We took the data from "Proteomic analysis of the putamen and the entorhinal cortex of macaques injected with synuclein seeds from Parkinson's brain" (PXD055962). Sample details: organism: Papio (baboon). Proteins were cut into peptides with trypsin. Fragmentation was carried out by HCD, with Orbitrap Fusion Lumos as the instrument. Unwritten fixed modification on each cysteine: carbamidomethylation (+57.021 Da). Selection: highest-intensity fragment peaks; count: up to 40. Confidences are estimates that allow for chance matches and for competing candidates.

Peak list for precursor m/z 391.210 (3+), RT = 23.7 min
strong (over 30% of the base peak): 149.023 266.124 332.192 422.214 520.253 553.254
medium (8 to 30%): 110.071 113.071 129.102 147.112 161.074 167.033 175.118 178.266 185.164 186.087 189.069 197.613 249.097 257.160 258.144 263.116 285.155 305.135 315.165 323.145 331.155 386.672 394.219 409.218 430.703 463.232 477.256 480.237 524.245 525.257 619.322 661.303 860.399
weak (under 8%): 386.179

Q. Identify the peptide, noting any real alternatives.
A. VLVAQHDAYR 0.99

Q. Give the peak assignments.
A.
imm. H	110.071
y(1)	175.118
a(2)	185.164
y(5)^2	331.155
y(6)-H2O^2	386.179
y(6)-NH3^2	386.672
y(3)	409.218
y(7)^2	430.703
y(8)^2	480.237
y(4)	524.245
y(5)	661.303
y(7)	860.399